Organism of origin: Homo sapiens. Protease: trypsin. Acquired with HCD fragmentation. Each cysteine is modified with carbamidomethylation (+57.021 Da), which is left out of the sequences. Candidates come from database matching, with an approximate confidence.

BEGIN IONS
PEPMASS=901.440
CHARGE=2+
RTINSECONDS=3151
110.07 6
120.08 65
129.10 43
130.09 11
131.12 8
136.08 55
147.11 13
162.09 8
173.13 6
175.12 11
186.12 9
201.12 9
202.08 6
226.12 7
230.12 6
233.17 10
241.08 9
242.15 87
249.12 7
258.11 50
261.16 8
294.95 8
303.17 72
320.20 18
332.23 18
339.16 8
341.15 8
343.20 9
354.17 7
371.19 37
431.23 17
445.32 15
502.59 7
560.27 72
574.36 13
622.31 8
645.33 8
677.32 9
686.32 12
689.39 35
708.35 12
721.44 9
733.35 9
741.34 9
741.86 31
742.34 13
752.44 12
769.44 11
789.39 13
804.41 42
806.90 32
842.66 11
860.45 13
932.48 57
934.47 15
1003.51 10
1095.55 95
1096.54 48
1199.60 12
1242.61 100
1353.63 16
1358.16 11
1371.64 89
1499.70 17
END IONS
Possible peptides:
1. [Acetyl]-FLQEFYQDDELGKK (99%)
Mods: acetylation on the N-terminus; Monoisotopic mass: 1800.8570 Da; Bond coverage: 12 of 13; Protein match: DNA replication licensing factor MCM7 (MCM7, P33993); Taxon: Homo sapiens; Residues whose order the peaks leave open: G12-K13
Identified fragments: imm. F 120.08, y1-H2O 129.10, y1-NH3 130.09, imm. Y 136.08, y1 147.11, a1 162.09, int. GK 186.12, int. QE-CO 230.12, int. LQ 242.15, int. QE 258.11, b2 303.17, y3 332.23, int. LQE 371.19, b3 431.23, y4 445.32, b4 560.27, y5 574.36, y11-H2O++ 677.32, y11++ 686.32, y6 689.39, y12-H2O++ 741.34, y12-NH3++ 741.86, y7 804.41, y13++ 806.90, y8 932.48, y9 1095.55, y10 1242.61, y11-H2O 1353.63, y11 1371.64, y12 1499.70